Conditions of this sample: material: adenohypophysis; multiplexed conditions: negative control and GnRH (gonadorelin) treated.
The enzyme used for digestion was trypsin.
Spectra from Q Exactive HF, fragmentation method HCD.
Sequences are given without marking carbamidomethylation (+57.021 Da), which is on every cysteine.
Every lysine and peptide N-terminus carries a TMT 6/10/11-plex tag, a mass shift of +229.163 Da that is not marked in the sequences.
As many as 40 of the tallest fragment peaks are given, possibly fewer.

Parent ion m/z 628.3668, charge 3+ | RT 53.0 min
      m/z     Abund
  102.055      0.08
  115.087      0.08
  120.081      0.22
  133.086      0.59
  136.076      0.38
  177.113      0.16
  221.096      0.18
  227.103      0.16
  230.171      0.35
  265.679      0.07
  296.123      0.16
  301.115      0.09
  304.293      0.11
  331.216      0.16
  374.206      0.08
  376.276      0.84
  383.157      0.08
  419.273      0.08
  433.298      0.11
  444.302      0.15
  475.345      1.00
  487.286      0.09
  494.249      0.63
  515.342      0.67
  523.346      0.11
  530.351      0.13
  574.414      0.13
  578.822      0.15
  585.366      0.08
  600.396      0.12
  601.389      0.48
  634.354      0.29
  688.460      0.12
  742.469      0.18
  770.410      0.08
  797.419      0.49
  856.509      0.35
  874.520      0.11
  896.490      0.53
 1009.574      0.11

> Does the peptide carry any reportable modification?
Negative.

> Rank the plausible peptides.
AWFYVLGENVVK - confident

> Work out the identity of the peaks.
y1 = 376.276 | y2 = 475.345 | y3 = 574.414 | y4 = 688.460 | y6 = 874.520 | b2 = 487.286 | b3 = 634.354 | b4 = 797.419 | b5 = 896.490 | b6 = 1009.574 | y6-H2O = 856.509 | internal GEN = 301.115 | imm E = 102.055 | imm F = 120.081 | imm Y = 136.076 | cleaved tag = 230.171

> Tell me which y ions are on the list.
y1, y2, y3, y4 and y6.

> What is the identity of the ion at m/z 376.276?
Ion y1 is the peak at m/z 376.276: the last residue (K), charge 1+.

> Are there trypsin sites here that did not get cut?
Zero missed sites.

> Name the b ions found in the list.
b2, b3, b4, b5 and b6.